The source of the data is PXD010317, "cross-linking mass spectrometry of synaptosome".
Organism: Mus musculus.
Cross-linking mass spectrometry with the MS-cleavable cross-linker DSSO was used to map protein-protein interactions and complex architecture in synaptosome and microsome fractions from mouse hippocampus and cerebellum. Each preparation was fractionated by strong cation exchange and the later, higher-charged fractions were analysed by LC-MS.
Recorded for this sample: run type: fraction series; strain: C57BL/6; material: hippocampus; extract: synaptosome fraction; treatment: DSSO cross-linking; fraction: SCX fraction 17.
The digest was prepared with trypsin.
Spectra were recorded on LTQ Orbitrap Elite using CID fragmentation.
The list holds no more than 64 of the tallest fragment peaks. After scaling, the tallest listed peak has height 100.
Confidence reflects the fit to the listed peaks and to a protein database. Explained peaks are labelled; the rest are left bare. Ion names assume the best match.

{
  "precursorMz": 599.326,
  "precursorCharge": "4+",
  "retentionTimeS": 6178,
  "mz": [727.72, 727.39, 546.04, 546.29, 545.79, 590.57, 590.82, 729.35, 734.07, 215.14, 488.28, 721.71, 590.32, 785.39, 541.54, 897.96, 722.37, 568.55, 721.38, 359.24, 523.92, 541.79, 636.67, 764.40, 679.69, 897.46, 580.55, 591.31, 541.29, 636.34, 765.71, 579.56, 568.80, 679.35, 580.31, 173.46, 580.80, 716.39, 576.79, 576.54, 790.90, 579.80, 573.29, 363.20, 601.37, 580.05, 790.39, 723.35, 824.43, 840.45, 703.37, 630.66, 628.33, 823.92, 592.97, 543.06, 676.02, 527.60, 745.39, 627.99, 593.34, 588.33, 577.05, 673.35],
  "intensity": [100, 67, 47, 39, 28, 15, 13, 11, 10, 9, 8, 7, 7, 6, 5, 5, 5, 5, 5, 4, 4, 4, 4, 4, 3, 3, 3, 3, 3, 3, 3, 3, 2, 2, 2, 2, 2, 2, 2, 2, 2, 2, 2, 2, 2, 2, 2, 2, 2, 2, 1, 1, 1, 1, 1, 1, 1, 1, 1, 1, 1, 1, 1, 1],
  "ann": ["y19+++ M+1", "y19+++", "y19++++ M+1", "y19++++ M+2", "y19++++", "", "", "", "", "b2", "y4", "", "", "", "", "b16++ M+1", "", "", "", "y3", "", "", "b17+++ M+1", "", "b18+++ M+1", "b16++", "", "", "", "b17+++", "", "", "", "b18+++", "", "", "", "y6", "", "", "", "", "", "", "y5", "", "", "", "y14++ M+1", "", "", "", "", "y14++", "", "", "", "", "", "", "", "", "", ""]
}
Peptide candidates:
  LTPIVHSPLRYQSDADLEALR (very likely)
Modified residues: none; Chemical formula: C106H172N30O33; Explained intensity: 68%; Protein's organism: Mus musculus; Residues the ladder does not order: L1-T2, P3-S7, P8-A15, A19-R21